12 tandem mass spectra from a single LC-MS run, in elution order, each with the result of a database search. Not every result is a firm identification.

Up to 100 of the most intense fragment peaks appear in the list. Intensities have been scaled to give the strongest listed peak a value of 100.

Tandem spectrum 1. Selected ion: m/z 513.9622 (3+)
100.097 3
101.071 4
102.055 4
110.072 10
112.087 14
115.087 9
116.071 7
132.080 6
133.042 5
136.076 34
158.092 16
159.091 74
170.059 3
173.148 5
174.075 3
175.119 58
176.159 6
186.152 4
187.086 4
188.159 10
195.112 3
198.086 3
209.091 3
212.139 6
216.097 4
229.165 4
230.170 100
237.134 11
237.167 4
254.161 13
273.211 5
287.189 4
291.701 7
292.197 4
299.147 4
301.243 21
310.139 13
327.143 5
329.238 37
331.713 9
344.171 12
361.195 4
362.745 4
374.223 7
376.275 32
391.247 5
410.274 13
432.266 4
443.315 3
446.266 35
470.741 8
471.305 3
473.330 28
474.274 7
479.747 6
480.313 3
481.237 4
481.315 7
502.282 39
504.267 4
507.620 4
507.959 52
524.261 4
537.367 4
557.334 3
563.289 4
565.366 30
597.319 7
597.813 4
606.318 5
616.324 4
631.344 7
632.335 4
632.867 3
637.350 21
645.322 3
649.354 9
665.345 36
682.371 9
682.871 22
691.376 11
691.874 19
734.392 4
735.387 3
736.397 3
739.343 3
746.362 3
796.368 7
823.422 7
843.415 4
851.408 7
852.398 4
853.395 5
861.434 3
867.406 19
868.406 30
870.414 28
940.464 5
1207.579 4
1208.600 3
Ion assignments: 112.087: immonium R-NH3, 133.042: immonium C(cam), 230.170: tag ion, 291.701: b3²⁺, 301.243: a1, 310.139: int(PPD), 329.238: b1, 331.713: b4-NH3²⁺, 376.275: y1, 446.266: b6²⁺, 470.741: y6-H2O²⁺, 479.747: y6²⁺, 507.959: prec-H2O³⁺, 565.366: b3-NH3, 597.319: y8-H2O²⁺, 597.813: y8-NH3²⁺, 606.318: y8²⁺, 631.344: y3-H2O, 649.354: y3, 843.415: y5-H2O, 861.434: y5
ID: (tmt)-VPRPPDC(cam)P(ox)K(tmt)
Confidence in the match: long shot
Alternatives: none found

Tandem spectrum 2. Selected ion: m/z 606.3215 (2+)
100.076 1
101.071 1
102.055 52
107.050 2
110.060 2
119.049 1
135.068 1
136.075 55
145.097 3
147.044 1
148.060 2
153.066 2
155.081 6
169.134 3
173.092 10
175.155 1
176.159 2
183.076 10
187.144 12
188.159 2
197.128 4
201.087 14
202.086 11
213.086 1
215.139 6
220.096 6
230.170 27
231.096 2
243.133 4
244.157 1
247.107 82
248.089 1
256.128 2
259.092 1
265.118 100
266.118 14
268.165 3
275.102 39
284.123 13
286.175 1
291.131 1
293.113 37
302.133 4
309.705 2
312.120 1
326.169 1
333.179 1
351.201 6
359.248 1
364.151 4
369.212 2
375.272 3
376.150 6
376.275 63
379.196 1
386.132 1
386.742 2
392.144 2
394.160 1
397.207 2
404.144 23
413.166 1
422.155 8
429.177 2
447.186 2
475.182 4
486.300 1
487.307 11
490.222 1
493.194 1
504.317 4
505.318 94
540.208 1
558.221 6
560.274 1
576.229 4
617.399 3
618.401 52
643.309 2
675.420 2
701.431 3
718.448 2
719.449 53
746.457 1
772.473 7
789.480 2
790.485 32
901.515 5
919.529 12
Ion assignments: 102.055: a1, 136.075: immonium Y, 145.097: int(AT-CO), 155.081: int(AT-H2O), 173.092: int(AT), 183.076: int(EA-H2O), 187.144: int(TL-CO), 197.128: int(TL-H2O), 201.087: int(EA), 215.139: int(TL), 230.170: tag ion, 243.133: int(LE), 265.118: a2, 268.165: int(ATL-H2O), 275.102: b2-H2O, 284.123: int(EAT-H2O), 286.175: int(ATL), 293.113: b2, 302.133: int(EAT), 359.248: y1-NH3, 364.151: int(YEA), 376.275: y1, 386.742: y5-H2O²⁺, 394.160: a3, 404.144: b3-H2O, 422.155: b3, 475.182: b4-H2O, 487.307: y2-H2O, 493.194: b4, 505.318: y2, 576.229: b5-H2O, 618.401: y3, 719.449: y4, 772.473: y5-H2O, 790.485: y5, 901.515: y6-H2O, 919.529: y6
ID: EYEATLEK(tmt)
Confidence in the match: near certain
Alternatives: none found
Modified residues: a TMT 6/10/11-plex tag on K8
Order taken from the database: E1-Y2

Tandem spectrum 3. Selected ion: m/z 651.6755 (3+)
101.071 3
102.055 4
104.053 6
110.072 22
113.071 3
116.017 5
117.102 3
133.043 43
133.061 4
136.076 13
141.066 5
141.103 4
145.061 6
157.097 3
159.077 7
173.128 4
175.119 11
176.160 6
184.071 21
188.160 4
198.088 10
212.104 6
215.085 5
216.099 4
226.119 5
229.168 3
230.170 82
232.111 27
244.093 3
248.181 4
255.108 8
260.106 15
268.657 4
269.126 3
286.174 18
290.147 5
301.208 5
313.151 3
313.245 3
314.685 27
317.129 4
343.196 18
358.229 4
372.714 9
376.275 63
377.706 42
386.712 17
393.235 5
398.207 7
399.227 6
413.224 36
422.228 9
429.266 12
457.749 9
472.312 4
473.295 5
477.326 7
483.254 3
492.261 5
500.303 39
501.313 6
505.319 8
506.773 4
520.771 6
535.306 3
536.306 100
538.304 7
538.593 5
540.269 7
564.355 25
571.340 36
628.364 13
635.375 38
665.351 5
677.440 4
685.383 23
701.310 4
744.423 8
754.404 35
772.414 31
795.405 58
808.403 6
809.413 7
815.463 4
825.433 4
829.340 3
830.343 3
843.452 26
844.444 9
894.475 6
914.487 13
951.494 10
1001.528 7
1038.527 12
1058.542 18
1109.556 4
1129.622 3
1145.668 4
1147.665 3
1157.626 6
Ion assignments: 133.043: immonium C(cam), 141.066: int(SA-H2O), 145.061: int(GS), 157.097: int(GV), 159.077: int(SA), 198.088: int(GSA-H2O), 216.099: int(GSA), 230.170: tag ion, 232.111: int(VC(cam)-CO), 260.106: int(VC(cam)), 268.657: y2²⁺, 301.208: b1, 317.129: int(GVC(cam)), 358.229: b2, 376.275: y1, 398.207: y4²⁺, 429.266: b3, 472.312: a4, 500.303: b4, 536.306: y2, 571.340: b5, 628.364: b6, 635.375: y3, 685.383: b7, 744.423: a8, 754.404: b8-H2O, 772.414: b8, 795.405: y4, 815.463: a9, 843.452: b9, 894.475: y5, 914.487: b10, 951.494: y6, 1001.528: b11, 1038.527: y7, 1058.542: b12, 1109.556: y8
ID: (tmt)-AGAAAGGSAASGVC(cam)VC(cam)K(tmt) as its M+1 isotope
Confidence in the match: near certain
Alternatives: none found
Modified residues: a TMT 6/10/11-plex tag on the N-terminus, carbamidomethylation on C14, carbamidomethylation on C16 and a TMT 6/10/11-plex tag on K17
Order taken from the database: none

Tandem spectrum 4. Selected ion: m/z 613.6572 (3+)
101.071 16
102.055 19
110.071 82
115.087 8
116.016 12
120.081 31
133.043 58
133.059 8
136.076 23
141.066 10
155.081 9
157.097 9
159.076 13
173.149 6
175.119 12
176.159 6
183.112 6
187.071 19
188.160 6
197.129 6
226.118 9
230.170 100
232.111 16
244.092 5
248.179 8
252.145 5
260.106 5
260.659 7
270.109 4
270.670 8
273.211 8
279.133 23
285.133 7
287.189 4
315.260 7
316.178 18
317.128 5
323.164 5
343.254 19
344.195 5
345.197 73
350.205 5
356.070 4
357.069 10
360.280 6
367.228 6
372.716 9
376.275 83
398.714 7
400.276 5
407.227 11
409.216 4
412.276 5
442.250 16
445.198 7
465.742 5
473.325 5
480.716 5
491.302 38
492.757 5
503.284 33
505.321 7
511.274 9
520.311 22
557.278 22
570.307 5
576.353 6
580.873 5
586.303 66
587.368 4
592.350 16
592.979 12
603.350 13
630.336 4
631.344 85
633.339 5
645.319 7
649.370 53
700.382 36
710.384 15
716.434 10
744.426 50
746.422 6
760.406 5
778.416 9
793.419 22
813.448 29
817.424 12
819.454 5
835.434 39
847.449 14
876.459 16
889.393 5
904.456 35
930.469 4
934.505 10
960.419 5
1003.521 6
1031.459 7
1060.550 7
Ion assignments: 101.071: immonium Q, 102.055: immonium E, 133.043: immonium C(cam), 230.170: tag ion, 244.092: int(GEG), 315.260: a1, 317.128: int(C(cam)VG), 343.254: b1, 376.275: y1, 409.216: y6-H2O²⁺, 491.302: y2, 503.284: b2, 592.350: y3, 603.350: a3, 631.344: b3, 649.370: y4, 716.434: a4, 744.426: b4, 760.406: y5-H2O, 778.416: y5, 817.424: y6-H2O, 835.434: y6, 876.459: a5, 904.456: b5, 934.505: y7, 1003.521: b6, 1060.550: b7
ID: (tmt)-LC(cam)QLC(cam)VGEGTDK(tmt) as its M+1 isotope
Confidence in the match: near certain
Alternatives: none found
Modified residues: a TMT 6/10/11-plex tag on the N-terminus, carbamidomethylation on C2, carbamidomethylation on C5 and a TMT 6/10/11-plex tag on K12
Order taken from the database: none

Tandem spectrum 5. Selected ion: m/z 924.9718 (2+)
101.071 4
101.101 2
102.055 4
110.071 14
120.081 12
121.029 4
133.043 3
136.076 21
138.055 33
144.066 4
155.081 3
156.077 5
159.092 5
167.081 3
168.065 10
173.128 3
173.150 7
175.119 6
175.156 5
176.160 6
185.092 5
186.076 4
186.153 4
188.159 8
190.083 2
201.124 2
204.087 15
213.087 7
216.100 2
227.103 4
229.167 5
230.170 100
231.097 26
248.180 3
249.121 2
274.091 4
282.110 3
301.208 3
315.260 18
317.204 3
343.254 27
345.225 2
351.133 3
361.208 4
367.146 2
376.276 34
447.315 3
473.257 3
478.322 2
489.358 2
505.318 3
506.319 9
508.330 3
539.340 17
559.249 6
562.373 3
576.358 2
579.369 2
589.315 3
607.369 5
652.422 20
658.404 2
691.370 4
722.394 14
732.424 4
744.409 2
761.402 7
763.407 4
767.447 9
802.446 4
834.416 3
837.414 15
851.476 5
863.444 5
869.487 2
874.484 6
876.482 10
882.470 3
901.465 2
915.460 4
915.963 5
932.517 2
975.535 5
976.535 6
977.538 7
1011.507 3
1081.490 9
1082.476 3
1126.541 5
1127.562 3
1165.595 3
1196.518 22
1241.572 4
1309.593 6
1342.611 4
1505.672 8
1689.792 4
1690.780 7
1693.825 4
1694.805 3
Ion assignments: 102.055: immonium E, 136.076: immonium Y, 230.170: tag ion, 315.260: a1, 343.254: b1, 376.276: y1, 478.322: a2, 506.319: b2, 539.340: y2, 579.369: a3, 607.369: b3, 652.422: y3, 722.394: b4, 767.447: y4, 837.414: b5, 882.470: y5, 915.460: prec-H2O²⁺, 915.963: prec-NH3²⁺, 1011.507: y6, 1081.490: b7, 1126.541: y7, 1196.518: b8, 1241.572: y8, 1309.593: b9, 1342.611: y9, 1505.672: y10
ID: (tmt)-LYTDDEDDIYK(tmt) as its M+1 isotope
Confidence in the match: near certain
Alternatives: none found
Modified residues: a TMT 6/10/11-plex tag on the N-terminus and a TMT 6/10/11-plex tag on K11
Order taken from the database: none

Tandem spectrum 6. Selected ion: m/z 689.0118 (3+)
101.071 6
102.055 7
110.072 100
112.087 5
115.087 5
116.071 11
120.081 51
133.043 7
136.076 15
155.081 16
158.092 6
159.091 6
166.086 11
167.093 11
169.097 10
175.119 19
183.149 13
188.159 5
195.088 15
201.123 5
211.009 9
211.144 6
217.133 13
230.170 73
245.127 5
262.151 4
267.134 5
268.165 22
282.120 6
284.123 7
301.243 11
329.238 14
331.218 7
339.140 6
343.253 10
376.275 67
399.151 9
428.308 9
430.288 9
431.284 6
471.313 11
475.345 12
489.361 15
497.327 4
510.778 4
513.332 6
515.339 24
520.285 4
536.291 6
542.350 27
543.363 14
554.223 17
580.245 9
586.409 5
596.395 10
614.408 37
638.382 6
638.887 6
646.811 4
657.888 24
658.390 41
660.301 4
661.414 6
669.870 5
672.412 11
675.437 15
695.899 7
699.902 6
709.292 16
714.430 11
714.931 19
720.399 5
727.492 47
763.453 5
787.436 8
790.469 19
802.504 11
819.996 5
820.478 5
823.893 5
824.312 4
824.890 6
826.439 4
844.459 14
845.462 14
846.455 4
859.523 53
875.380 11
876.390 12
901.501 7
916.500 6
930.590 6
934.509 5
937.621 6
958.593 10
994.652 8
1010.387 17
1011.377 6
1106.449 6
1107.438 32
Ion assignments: 101.071: immonium Q, 102.055: immonium E, 112.087: immonium R-NH3, 120.081: immonium F, 133.043: immonium C(cam), 158.092: y1-NH3, 175.119: y1, 230.170: tag ion, 245.127: y2-NH3, 262.151: y2, 282.120: y5-NH3²⁺, 284.123: int(PGE), 343.253: b1, 399.151: int(PGED), 471.313: b2, 542.350: b3, 554.223: y10²⁺, 580.245: y5, 709.292: y6, 802.504: b5, 824.312: y7, 859.523: b6, 958.593: b7, 1010.387: y9, 1107.438: y10
ID: (tmt)-LQAFLGVPGEDQ(deam)GC(cam)TSR
Confidence in the match: near certain
Alternatives: none found
Modified residues: a TMT 6/10/11-plex tag on the N-terminus, deamidation on Q12 and carbamidomethylation on C14
Order taken from the database: F4-L5, G9-E10, G13-T15

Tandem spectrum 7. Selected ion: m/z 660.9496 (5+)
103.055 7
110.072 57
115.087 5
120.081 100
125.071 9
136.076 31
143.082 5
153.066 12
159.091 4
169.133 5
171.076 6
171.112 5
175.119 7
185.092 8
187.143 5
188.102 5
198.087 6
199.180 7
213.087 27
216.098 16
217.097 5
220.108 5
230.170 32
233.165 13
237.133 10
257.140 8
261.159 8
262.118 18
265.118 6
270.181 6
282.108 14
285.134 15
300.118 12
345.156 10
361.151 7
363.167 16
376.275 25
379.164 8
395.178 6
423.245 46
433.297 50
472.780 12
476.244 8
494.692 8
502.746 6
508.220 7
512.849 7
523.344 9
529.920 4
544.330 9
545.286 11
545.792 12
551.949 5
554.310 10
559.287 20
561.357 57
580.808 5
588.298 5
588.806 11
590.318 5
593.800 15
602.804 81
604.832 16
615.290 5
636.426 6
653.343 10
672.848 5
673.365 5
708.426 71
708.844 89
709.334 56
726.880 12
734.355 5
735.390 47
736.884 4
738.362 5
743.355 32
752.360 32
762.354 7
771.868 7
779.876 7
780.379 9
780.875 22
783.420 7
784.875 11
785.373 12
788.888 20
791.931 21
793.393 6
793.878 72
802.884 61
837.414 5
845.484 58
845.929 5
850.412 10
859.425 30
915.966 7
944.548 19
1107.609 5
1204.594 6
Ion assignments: 110.072: immonium H, 120.081: immonium F, 136.076: immonium Y, 171.112: int(GI), 185.092: int(SP), 188.102: int(NT-CO), 198.087: int(NT-H2O), 213.087: int(PD), 216.098: int(NT), 230.170: tag ion, 233.165: int(LF-CO), 237.133: int(VH), 257.140: int(HF-CO), 261.159: int(LF), 262.118: int(FN), 265.118: int(TY), 282.108: int(SPD-H2O), 285.134: int(HF), 300.118: int(SPD), 345.156: int(FNT-H2O), 361.151: int(NTY-H2O), 363.167: int(FNT), 376.275: y1, 379.164: int(NTY), 423.245: y5²⁺, 433.297: y2, 472.780: y6²⁺, 502.746: b7²⁺, 544.330: y3-NH3, 545.792: y7-NH3²⁺, 554.310: y7²⁺, 559.287: b8²⁺, 561.357: y3, 593.800: b9-H2O²⁺, 602.804: b9²⁺, 604.832: y8²⁺, 653.343: y9-NH3²⁺, 708.426: y4, 708.844: b11²⁺, 726.880: y10-NH3²⁺, 735.390: y10²⁺, 743.355: b12-H2O²⁺, 752.360: b12²⁺, 783.420: y11-NH3²⁺, 791.931: y11²⁺, 793.878: b13-H2O²⁺, 802.884: b13²⁺, 845.484: y5, 850.412: b14-H2O²⁺, 859.425: b14²⁺, 915.966: b15²⁺, 944.548: y6, 1107.609: y7, 1204.594: b9
ID: (tmt)-MDRPMSGISPDSTLLFNTYVHFQGK(tmt) as its M+1 isotope
Confidence in the match: very likely
Alternatives: none found
Modified residues: a TMT 6/10/11-plex tag on the N-terminus and a TMT 6/10/11-plex tag on K25
Order taken from the database: M1-G7, P10-D11, F16-N17

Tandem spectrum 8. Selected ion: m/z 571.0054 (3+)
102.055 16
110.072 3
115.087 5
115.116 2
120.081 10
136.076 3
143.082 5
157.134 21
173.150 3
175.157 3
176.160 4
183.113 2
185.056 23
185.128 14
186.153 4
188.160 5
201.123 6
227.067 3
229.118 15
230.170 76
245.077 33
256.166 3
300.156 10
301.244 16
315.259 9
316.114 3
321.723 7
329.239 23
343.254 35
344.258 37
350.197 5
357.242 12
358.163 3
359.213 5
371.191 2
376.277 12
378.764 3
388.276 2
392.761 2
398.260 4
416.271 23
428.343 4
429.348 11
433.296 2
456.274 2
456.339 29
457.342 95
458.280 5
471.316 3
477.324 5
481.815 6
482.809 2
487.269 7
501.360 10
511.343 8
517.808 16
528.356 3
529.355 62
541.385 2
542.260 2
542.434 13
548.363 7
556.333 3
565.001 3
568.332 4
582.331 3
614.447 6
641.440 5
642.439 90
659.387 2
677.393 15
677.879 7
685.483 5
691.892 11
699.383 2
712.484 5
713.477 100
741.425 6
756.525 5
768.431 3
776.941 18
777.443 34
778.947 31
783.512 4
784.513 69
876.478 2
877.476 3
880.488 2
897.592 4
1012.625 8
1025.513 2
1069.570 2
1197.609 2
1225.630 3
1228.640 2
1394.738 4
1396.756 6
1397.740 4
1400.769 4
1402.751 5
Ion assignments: 230.170: tag ion, 256.166: int(LAA), 300.156: int(AID), 301.244: a1, 329.239: b1, 350.197: y4²⁺, 371.191: int(AAID), 376.277: y1, 388.276: a2, 398.260: b2-H2O, 416.271: b2, 477.324: y2, 501.360: a3, 511.343: b3-H2O, 529.355: b3, 548.363: y3, 565.001: prec-H2O³⁺, 614.447: a4, 642.439: b4, 685.483: a5, 691.892: y11²⁺, 699.383: y4, 713.477: b5, 784.513: b6, 897.592: b7, 1012.625: b8, 1069.570: y8
ID: (tmt)-VSLLAAIDEATK(tmt) with a sodium ion in place of a proton (+21.982 Da); the site is not settled
Confidence in the match: very likely
Alternatives: none found

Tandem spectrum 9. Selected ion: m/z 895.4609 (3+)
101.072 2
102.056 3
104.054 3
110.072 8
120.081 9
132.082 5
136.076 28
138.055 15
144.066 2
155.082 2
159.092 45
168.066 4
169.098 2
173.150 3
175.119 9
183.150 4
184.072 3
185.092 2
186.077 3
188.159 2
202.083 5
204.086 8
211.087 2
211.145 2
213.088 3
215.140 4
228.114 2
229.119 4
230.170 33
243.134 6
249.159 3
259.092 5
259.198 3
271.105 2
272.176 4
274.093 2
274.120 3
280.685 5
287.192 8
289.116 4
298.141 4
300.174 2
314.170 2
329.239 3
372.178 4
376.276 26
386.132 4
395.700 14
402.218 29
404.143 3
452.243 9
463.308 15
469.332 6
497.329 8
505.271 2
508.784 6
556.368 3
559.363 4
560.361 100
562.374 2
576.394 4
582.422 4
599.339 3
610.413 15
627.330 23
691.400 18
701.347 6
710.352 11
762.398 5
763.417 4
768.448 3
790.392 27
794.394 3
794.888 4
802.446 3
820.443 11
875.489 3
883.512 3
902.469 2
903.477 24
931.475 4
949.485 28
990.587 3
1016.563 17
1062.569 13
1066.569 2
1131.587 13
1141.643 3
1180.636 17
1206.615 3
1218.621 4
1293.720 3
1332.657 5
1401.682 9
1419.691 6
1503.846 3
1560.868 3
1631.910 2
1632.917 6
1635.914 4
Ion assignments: 101.072: immonium Q, 102.056: immonium E, 104.054: immonium M, 136.076: immonium Y, 159.092: immonium W, 184.072: int(SN-H2O), 185.092: int(PS), 202.083: int(SN), 213.088: int(DP), 215.140: int(IE-CO), 229.119: int(LD), 230.170: tag ion, 243.134: int(IE), 259.092: int(EE), 259.198: a1, 271.105: int(SNS-H2O), 280.685: y3²⁺, 287.192: b1, 289.116: int(SNS), 372.178: int(IEE), 376.276: y1, 402.218: b2, 404.143: int(DSNS), 463.308: y2, 560.361: y3, 627.330: b4, 691.400: y4, 762.398: a5, 790.392: b5, 820.443: y5, 903.477: b6, 931.475: y6-H2O, 949.485: y6, 1016.563: b7, 1062.569: y7, 1131.587: b8, 1218.621: b9, 1332.657: b10, 1401.682: b11-H2O, 1419.691: b11
ID: (tmt)-GDPQYLLDSNSW(ox)IEEMPSK(tmt) as its M+1 isotope
Confidence in the match: very likely
Alternatives: none found
Modified residues: a TMT 6/10/11-plex tag on the N-terminus, oxidation on W12 and a TMT 6/10/11-plex tag on K19
Order taken from the database: P3-Q4

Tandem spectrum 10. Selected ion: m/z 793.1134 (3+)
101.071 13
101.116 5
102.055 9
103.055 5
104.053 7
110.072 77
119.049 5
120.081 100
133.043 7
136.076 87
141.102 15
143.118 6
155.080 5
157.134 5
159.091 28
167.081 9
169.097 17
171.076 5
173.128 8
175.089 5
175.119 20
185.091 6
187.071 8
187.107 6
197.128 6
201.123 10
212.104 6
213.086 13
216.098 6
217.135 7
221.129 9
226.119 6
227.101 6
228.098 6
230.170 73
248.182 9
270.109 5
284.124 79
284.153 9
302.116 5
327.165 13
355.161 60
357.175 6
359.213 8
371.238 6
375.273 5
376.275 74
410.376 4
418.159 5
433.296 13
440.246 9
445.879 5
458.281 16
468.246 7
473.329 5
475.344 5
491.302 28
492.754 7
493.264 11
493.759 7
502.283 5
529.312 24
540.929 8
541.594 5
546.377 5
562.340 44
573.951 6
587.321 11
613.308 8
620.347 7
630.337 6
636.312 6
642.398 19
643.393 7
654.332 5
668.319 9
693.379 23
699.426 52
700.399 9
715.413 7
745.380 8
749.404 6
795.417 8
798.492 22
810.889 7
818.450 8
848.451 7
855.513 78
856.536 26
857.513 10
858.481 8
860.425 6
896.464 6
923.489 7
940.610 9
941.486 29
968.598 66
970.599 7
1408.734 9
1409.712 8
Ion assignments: 102.055: immonium E, 104.053: immonium M, 120.081: immonium F, 230.170: tag ion, 284.124: int(PAD), 355.161: int(PADA), 359.213: b1, 376.275: y1, 458.281: b2, 468.246: int(PADAI), 491.302: y2, 529.312: b3, 562.340: y3, 642.398: b4, 693.379: y4, 699.426: b5, 798.492: b6, 855.513: b7, 923.489: y6-H2O, 968.598: b8, 1408.734: y11
ID: (tmt)-EVALGVGIPADAIFTMADK(tmt) as its M+1 isotope
Confidence in the match: near certain
Alternatives: none found
Modified residues: a TMT 6/10/11-plex tag on the N-terminus and a TMT 6/10/11-plex tag on K19
Order taken from the database: P9-T15

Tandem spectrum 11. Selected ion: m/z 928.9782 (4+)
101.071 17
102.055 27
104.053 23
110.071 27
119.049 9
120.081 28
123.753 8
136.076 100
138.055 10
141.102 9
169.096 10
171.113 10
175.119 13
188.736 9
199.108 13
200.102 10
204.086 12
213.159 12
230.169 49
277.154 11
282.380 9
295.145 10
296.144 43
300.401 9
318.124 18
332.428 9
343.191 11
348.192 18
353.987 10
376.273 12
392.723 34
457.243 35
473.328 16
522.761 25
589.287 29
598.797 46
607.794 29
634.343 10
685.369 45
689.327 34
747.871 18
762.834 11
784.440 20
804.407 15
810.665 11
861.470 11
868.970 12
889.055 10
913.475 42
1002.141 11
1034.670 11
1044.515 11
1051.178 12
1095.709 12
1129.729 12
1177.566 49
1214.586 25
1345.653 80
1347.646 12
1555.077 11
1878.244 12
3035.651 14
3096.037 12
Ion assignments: 102.055: immonium E, 104.053: immonium M, 136.076: immonium Y, 175.119: y1, 230.169: tag ion, 348.192: int(LAY), 589.287: y11²⁺, 634.343: y6, 685.369: b5, 784.440: b6, 913.475: b7, 1044.515: b8, 1177.566: y11, 1214.586: b10-H2O, 1345.653: y13
ID: (tmt)-APSAEVEMTSYVLLAYLVAQ(deam)PAPTSEELTSASR as its M+1 isotope
Confidence in the match: toss-up
Alternatives: (tmt)-APSAEVEMTSYVLLAYLVAQPAPTSEELTSASR as its M+2 isotope (long shot)

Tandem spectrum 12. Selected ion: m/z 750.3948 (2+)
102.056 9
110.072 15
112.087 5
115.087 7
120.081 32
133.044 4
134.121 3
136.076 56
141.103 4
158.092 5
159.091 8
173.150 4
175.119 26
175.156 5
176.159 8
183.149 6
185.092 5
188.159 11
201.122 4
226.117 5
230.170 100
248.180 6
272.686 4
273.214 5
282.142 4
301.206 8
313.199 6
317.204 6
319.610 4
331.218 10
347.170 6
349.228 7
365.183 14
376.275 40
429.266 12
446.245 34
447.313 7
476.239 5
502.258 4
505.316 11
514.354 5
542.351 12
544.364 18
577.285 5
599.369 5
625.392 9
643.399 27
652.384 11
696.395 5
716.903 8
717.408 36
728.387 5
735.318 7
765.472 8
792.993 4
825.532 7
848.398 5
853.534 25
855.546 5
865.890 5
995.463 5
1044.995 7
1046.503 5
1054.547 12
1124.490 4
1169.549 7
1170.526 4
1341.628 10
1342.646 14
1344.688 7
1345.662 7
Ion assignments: 102.056: immonium E, 120.081: immonium F, 133.044: immonium C(cam), 230.170: tag ion, 331.218: b1, 376.275: y1, 446.245: b2, 505.316: y2, 652.384: y3, 735.318: b4, 765.472: y4, 848.398: b5, 995.463: b6, 1054.547: y6
ID: (tmt)-TN(deam)C(cam)ELFEK(tmt)
Confidence in the match: near certain
Alternatives: none found
Modified residues: a TMT 6/10/11-plex tag on the N-terminus, deamidation on N2, carbamidomethylation on C3 and a TMT 6/10/11-plex tag on K8
Order taken from the database: C3-E4

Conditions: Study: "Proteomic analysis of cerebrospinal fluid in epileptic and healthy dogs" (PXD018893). Origin (species): Canis lupus familiaris. Sample details: material: cerebrospinal fluid. The protease used was trypsin. Tandem mass spectra were obtained on Q Exactive Plus.